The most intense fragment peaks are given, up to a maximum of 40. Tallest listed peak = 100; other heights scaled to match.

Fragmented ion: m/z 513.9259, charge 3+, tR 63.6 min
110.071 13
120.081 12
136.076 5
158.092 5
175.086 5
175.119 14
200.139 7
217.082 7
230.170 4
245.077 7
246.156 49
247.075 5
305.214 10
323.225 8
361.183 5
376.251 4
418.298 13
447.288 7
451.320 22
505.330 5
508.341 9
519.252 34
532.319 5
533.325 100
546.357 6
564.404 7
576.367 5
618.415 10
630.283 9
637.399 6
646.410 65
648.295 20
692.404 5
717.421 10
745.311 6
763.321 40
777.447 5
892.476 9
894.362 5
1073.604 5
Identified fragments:
y1 175.119
y2 246.156
y3 361.183
y5 519.252
y6 648.295
y7 763.321
y8 894.362
b1 418.298
b2 533.325
b3 646.410
b4 777.447
b5 892.476
y1-NH3 158.092
y6-H2O 630.283
y7-H2O 745.311
a2 505.330
a3 618.415
internal-TD 217.082
internal-DE 245.077
internal-MD 247.075
intact tag 305.214
Top candidate: (tmtpro)-LDLMDEGTDAR (very strong)
Modifications: a TMTpro tag on the N-terminus
Molecular formula: C57[13C]7H107N15[15N]2O24S
Matched intensity: 75%
Bonds covered: 9 of 10
Measured neutral mass: 1538.756 Da
Order not shown by the fragments: G7-T8

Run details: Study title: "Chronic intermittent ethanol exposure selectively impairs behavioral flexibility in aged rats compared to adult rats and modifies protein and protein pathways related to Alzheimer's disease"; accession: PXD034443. The biological material was derived from Rattus norvegicus. Experimental condition: material: hippocampus; time: aged (70 weeks old at start); tmt mix: ethanol gavage and water gavage rats; fraction: 16. Cleaved with trypsin. The instrument in this experiment was Q Exactive HF.